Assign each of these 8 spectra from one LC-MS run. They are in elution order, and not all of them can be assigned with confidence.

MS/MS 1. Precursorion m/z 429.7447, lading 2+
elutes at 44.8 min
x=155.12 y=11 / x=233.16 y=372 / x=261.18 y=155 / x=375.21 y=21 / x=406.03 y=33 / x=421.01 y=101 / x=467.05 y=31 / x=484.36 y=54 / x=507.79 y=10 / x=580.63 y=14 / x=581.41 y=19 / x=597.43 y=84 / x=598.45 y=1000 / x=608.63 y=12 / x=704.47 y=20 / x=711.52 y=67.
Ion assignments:
155.12 → y1
484.36 → y4
598.45 → y5
711.52 → y6
261.18 → b2
375.21 → b3
704.47 → b6
581.41 → y5-NH3
233.16 → a2
421.01 → precursor-H2O^2+
Plausible peptides:
1) FINSLEK[+8.0142] 99%
PTMs: a heavy SILAC label on K7
Precursor error: +1.2 ppm
Intensity explained: 91%
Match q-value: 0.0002
Measured neutral mass: 857.475 Da
Residues whose order the peaks leave open: S4-E6

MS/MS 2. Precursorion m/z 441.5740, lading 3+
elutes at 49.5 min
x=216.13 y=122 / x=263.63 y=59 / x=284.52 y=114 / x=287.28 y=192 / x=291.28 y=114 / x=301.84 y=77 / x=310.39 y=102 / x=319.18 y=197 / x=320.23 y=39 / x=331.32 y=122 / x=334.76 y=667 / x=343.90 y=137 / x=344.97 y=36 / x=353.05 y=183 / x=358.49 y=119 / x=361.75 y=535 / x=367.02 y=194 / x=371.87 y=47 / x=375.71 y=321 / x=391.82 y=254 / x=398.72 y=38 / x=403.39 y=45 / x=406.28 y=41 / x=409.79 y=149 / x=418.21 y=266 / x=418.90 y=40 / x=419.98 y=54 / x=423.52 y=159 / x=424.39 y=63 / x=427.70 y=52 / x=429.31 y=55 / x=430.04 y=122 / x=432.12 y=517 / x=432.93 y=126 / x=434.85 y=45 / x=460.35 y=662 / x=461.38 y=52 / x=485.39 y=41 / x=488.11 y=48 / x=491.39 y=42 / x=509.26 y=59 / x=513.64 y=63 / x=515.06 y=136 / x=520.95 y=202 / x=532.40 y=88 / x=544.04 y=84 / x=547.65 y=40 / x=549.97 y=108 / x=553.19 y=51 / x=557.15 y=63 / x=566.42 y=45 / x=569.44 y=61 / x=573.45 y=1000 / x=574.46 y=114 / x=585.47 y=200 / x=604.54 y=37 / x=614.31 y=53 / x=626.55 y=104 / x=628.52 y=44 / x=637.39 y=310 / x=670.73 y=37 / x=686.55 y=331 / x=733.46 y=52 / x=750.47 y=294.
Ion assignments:
331.32 → y3
460.35 → y4
573.45 → y5
287.28 → y5^2+
686.55 → y6
343.90 → y6^2+
569.44 → y9^2+
626.55 → y10^2+
509.26 → b4
637.39 → b5
319.18 → b5^2+
750.47 → b6
375.71 → b6^2+
432.12 → b7^2+
532.40 → b9^2+
310.39 → b5-H2O^2+
733.46 → b6-NH3
423.52 → b7-H2O^2+
461.38 → y4 M+1
574.46 → y5 M+1
Plausible peptides:
1) ANH[+57.0215]EQIIEAIK 60%
2) ANHE[+57.0215]QIIEAIK 10%
3) [+57.0215]-ANHEQIIEAIK 5%
These differ only in where the modification sits.
Measured neutral mass: 1321.700 Da

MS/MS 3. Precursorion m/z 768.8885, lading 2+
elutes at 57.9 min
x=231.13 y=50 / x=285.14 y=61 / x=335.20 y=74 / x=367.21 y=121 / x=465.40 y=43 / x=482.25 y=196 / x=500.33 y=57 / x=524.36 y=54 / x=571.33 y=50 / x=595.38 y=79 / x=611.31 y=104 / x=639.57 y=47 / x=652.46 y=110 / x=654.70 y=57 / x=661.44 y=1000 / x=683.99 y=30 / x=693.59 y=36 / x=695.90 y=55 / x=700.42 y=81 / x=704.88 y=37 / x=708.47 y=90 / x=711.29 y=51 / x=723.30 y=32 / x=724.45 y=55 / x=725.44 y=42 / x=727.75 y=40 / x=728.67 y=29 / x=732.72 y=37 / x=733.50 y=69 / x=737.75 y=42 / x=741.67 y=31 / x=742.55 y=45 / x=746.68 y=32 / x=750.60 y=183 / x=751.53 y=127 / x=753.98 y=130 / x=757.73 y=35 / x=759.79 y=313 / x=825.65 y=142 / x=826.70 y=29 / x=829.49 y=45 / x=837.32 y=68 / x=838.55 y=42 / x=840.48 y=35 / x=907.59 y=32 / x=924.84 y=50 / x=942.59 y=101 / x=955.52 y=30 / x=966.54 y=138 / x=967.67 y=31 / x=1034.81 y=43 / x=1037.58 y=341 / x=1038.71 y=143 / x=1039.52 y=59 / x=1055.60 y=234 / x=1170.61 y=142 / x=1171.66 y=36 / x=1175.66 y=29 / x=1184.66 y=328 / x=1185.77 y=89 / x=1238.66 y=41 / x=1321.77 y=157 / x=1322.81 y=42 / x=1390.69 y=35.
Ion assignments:
367.21 → y3
482.25 → y4
595.38 → y5
708.47 → y6
966.54 → y8
1037.58 → y9
1184.66 → y10
1321.77 → y11
661.44 → y11^2+
500.33 → b4
571.33 → b5
700.42 → b6
829.49 → b7
942.59 → b8
1055.60 → b9
1170.61 → b10
1390.69 → b12
652.46 → y11-H2O^2+
335.20 → b3-H2O
759.79 → precursor-H2O^2+
967.67 → y8 M+1
1038.71 → y9 M+1
1171.66 → b10 M+1
1185.77 → y10 M+1
1322.81 → y11 M+1
Plausible peptides:
1) SKHFAEELLN[+0.9840]GYK 99%
PTMs: deamidation on N10
Precursor error: +0.3 ppm
Intensity explained: 65%
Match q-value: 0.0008
Measured neutral mass: 1535.762 Da
Residues whose order the peaks leave open: S1-K2, G11-Y12

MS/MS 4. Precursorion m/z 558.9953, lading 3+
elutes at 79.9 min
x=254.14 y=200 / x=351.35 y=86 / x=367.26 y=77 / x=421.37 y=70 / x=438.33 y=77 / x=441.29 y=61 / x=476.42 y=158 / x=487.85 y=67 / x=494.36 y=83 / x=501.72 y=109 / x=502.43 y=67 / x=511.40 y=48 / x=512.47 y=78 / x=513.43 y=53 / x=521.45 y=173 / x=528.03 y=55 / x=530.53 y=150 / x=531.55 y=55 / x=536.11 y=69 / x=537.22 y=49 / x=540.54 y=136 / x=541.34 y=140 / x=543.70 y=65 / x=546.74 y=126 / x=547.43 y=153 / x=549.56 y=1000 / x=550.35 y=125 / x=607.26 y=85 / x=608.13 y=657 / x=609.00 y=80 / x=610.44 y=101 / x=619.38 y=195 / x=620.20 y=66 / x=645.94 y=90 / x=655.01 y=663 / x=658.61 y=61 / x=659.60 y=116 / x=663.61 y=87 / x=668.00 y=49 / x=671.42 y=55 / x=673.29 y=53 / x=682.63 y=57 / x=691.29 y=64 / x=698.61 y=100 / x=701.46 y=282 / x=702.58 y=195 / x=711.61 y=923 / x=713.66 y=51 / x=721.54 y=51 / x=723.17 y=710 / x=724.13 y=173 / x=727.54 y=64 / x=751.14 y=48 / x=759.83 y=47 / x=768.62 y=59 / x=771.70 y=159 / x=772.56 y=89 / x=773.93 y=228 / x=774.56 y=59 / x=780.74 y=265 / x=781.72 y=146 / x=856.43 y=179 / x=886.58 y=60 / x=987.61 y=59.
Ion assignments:
547.43 → y5
701.46 → y7
351.35 → y7^2+
886.58 → y9
987.61 → y10
494.36 → y10^2+
619.38 → y12^2+
655.01 → y13^2+
711.61 → y14^2+
768.62 → y15^2+
254.14 → b2
367.26 → b3
438.33 → b4
487.85 → b9^2+
610.44 → y12-H2O^2+
645.94 → y13-H2O^2+
421.37 → b4-NH3
Plausible peptides:
1) [+26.0157]-INIAIHTGKPGMVIGK 60%
Measured neutral mass: 1673.964 Da

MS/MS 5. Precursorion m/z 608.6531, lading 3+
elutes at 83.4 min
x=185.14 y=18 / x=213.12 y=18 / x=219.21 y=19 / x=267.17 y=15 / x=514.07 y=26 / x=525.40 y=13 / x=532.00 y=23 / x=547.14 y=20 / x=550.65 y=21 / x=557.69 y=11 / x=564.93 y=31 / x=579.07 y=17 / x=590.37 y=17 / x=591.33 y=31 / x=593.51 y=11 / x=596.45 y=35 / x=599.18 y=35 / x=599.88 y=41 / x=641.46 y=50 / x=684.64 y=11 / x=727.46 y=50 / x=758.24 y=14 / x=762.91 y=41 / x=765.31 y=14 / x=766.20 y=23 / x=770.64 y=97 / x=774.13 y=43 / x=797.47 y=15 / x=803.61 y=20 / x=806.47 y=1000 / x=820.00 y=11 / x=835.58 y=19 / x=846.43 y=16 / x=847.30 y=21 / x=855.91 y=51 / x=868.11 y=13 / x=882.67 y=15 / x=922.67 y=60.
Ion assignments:
803.61 → y7
641.46 → y11^2+
727.46 → y13^2+
762.91 → y14^2+
806.47 → y15^2+
855.91 → y16^2+
Plausible peptides:
1) IVSAGDVHLEPMAVYSK[+8.0142] 99%
PTMs: a heavy SILAC label on K17
Precursor error: -0.2 ppm
Intensity explained: 61%
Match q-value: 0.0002
Measured neutral mass: 1822.937 Da
Residues whose order the peaks leave open: G5-D6, V7-E10, P11-K17

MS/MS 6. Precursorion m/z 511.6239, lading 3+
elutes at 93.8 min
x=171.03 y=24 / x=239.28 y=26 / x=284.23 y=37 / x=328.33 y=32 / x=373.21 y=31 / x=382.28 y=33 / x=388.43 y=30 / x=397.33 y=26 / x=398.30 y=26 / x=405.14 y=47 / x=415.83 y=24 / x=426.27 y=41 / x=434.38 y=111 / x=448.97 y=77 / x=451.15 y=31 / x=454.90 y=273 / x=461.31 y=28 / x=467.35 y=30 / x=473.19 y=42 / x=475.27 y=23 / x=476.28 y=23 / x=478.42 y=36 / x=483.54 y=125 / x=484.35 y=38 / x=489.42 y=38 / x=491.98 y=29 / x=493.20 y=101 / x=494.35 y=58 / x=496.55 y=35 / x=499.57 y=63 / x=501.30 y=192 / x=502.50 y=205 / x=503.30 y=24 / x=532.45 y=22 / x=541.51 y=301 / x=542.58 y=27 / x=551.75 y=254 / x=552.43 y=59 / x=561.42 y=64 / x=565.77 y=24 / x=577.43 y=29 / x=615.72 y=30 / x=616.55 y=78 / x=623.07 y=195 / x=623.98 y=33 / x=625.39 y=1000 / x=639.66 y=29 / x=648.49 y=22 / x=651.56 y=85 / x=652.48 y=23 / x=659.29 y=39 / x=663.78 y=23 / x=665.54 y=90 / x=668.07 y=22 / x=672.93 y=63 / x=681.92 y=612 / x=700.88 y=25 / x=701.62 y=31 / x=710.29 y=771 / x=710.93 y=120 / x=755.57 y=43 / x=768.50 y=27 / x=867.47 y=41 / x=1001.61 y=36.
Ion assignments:
405.14 → y3
1001.61 → y8
551.75 → y9^2+
625.39 → y10^2+
681.92 → y11^2+
454.90 → y11^3+
710.29 → y12^2+
171.03 → b2
284.23 → b3
532.45 → b5
Plausible peptides:
1) LGIFTPELEQLHK[+8.0142] 99%
PTMs: a heavy SILAC label on K13
Precursor error: +0.6 ppm
Intensity explained: 50%
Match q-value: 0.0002
Measured neutral mass: 1531.850 Da
Residues whose order the peaks leave open: P6-Q10, L11-K13

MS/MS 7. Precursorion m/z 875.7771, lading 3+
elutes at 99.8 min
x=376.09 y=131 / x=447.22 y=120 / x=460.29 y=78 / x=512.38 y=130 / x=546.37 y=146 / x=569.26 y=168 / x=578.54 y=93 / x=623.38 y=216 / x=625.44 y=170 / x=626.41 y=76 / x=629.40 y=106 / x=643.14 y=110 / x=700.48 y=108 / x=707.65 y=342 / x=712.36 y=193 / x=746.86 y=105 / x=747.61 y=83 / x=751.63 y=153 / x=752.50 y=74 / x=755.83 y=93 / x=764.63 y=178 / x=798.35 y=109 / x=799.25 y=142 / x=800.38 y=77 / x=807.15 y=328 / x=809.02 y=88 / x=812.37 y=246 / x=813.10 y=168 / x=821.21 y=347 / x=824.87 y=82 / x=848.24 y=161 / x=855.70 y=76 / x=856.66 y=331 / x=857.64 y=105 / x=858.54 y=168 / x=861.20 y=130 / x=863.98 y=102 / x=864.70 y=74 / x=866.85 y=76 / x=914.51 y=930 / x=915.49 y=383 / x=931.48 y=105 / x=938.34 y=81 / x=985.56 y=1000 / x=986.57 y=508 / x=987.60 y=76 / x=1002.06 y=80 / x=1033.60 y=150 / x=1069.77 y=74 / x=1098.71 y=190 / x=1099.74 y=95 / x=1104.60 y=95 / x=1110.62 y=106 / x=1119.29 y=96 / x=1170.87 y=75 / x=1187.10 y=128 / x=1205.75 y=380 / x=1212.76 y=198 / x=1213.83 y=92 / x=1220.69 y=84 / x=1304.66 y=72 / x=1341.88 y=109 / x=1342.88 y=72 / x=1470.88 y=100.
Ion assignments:
460.29 → y4
623.38 → y5
751.63 → y6
985.56 → y8
1098.71 → y9
1212.76 → y10
1341.88 → y11
1470.88 → y12
512.38 → b4
625.44 → b5
712.36 → b6
578.54 → b10^2+
643.14 → b11^2+
707.65 → b12^2+
764.63 → b13^2+
821.21 → b14^2+
938.34 → b16^2+
1002.06 → b17^2+
1119.29 → b19^2+
856.66 → y14^2+ or b15^2+
914.51 → y7 or b8
626.41 → b5 M+1
752.50 → y6 M+1
986.57 → y8 M+1
1099.74 → y9 M+1
1213.83 → y10 M+1
1342.88 → y11 M+1
Plausible peptides:
1) [+26.0157]-AREELSSDKLEENIAYQYATIR 80%
Measured neutral mass: 2624.309 Da

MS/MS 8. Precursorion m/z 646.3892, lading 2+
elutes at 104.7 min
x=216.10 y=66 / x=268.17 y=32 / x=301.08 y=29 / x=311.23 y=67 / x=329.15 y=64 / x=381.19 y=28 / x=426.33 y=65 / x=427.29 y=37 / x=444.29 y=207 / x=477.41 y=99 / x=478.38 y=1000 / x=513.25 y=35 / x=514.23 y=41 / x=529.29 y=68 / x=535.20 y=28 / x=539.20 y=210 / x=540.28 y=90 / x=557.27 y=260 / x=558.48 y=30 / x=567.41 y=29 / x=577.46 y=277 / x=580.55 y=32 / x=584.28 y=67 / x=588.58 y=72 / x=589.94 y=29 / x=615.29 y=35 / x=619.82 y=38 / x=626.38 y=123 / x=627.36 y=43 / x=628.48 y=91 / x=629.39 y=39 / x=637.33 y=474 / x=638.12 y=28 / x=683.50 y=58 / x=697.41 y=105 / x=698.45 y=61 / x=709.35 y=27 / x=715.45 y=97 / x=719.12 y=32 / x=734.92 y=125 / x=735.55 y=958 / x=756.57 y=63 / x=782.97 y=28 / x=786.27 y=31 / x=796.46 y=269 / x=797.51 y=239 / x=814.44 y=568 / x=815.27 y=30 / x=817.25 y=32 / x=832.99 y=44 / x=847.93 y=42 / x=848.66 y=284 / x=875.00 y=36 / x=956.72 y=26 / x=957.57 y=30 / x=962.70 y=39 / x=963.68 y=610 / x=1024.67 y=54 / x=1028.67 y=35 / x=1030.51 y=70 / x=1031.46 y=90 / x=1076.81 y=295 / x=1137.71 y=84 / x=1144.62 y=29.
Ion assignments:
268.17 → y2
478.38 → y4
577.46 → y5
735.55 → y7
848.66 → y8
963.68 → y9
1076.81 → y10
216.10 → b2
329.15 → b3
444.29 → b4
557.27 → b5
715.45 → b7
814.44 → b8
1024.67 → b10
1137.71 → b11
311.23 → b3-H2O
426.33 → b4-H2O
626.38 → b6-H2O
697.41 → b7-H2O
796.46 → b8-H2O
529.29 → a5
539.20 → y10^2+ or b5-H2O
637.33 → precursor-H2O^2+
815.27 → b8 M+1
Plausible peptides:
1) NTLDISAVPILK[+8.0142] 99%
PTMs: a heavy SILAC label on K12
Precursor error: -0.0 ppm
Intensity explained: 75%
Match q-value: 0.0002
Measured neutral mass: 1290.764 Da
Residues whose order the peaks leave open: N1-T2, S6-A7, P9-I10

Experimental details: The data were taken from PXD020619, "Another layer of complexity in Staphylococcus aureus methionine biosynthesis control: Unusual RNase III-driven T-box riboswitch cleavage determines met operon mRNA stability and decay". Sample: Staphylococcus aureus subsp. aureus str. Newman. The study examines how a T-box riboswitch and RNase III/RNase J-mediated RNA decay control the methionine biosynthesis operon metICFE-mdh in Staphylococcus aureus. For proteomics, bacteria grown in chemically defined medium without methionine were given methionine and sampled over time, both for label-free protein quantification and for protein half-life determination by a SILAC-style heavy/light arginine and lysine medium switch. Cleavage enzyme: trypsin. MS2 fragmentation method: CID. Fragments were measured at unit resolution, so match them within 0.5 m/z.